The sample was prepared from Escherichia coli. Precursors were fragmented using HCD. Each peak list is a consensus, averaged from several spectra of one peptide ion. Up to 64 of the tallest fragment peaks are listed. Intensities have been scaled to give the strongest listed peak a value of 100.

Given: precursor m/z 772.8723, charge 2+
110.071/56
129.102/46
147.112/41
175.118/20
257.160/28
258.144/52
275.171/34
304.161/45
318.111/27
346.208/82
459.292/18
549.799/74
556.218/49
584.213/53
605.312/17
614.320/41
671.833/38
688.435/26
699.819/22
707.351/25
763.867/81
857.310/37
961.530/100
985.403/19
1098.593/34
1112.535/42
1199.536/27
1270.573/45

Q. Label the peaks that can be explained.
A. 110.071 -> imm H | 129.102 -> y1-H2O | 147.112 -> y1 | 257.160 -> y2-H2O | 258.144 -> y2-NH3 | 275.171 -> y2 | 318.111 -> b3 | 346.208 -> y3 | 459.292 -> y4 | 549.799 -> y10^2 | 556.218 -> a5 | 584.213 -> b5 | 605.312 -> y11-H2O^2 | 614.320 -> y11^2 | 671.833 -> y12^2 | 688.435 -> y6 | 699.819 -> b13^2 | 707.351 -> y13^2 | 763.867 -> prec-H2O^2 | 857.310 -> b8 | 961.530 -> y9 | 985.403 -> b9 | 1098.593 -> y10 | 1199.536 -> b11 | 1270.573 -> b12

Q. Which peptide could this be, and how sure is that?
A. MADEHGTDKTIAQK, firm

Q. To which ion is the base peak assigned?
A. The peak at m/z 961.530 belongs to y9, i.e. the last 9 residues (GTDKTIAQK), charge 1+.

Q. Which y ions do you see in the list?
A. y1, y2, y3, y4, y6, y9, y10, y11, y12 and y13.

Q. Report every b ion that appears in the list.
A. b3, b5, b8, b9, b11, b12 and b13.

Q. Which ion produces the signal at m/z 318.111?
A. The peak at m/z 318.111 is b3: the first 3 residues (MAD), charge 1+.